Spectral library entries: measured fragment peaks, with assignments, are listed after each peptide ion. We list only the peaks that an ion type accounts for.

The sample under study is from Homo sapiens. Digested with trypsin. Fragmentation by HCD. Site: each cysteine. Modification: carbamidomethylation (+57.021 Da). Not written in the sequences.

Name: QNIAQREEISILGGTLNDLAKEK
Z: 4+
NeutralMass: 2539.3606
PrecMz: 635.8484
peak_mz: [129.102, 817.440, 199.180, 573.311, 576.293, 1145.616, 629.854, 227.175, 228.134, 952.446, 632.836, 173.128, 101.071, 147.113, 339.166, 703.398, 475.291, 201.123, 588.371, 930.526, 243.108, 341.218, 200.139, 746.399, 102.055, 226.082, 198.087, 631.592, 404.249, 258.144, 1152.569, 130.086, 216.098, 797.420, 689.377, 800.418, 544.801, 718.382, 276.157, 428.251]
intensity: [999, 711, 599, 558, 489, 453, 410, 390, 380, 342, 308, 303, 283, 277, 267, 266, 264, 260, 252, 252, 247, 244, 241, 214, 204, 191, 189, 174, 168, 161, 155, 152, 149, 149, 146, 145, 141, 137, 136, 134]
ion: ["y1-H2O", "y7", "int. IL-CO", "y11++", "b10-H2O++", "y11", "y12++", "int. IL", "int. NI", "b8-NH3", "b11-H2O++", "int. IS-CO", "a1", "y1", "b3-NH3", "y6", "y4", "int. IS", "y5", "y8", "b2", "int. ILGG", "int. AK", "b14-H2O++", "Imm-E", "b2-NH3", "int. GGT-H2O", "precursor-NH3++++", "y3", "y2-H2O", "b10-NH3", "y1-NH3", "int. GGT", "b15-NH3++", "b12-H2O++", "y7-NH3", "y10++", "b13-NH3++", "y2", "int. DLAK"]
Confidence in the match: 0.99